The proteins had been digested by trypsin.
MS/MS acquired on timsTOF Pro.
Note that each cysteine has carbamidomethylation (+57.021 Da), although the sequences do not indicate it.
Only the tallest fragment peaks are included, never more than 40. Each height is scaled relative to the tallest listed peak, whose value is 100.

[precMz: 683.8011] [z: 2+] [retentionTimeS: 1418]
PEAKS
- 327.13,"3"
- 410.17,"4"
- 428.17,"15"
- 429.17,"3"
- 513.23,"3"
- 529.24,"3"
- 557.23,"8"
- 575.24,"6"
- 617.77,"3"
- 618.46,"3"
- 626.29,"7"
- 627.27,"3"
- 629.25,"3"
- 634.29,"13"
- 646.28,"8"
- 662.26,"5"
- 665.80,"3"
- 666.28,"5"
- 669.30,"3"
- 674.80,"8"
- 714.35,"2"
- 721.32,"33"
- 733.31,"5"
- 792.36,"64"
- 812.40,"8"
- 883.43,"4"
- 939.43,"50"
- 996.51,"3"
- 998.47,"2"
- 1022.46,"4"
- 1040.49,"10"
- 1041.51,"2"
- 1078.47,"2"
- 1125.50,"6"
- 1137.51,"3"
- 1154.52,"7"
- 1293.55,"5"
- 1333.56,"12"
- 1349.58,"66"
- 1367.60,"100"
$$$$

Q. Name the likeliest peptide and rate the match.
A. DPNTFASACLDR
Confidence: secure, 99%

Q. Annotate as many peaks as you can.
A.
634.29  y5+
721.32  y6+ +S
792.36  y7+ +A
939.43  y8+ +F
1040.49  y9+ +T
1154.52  y10+ +N
626.29  y11++ +P
327.13  b3+ +DPN
428.17  b4+ +T
575.24  b5+ +F
646.28  b6+ +A
733.31  b7+ +S
1022.46  y9-H2O+
1137.51  y10-NH3+
617.77  y11-NH3++
410.17  b4-H2O+
557.23  b5-H2O+
629.25  b6-NH3+
674.80  parent-H2O++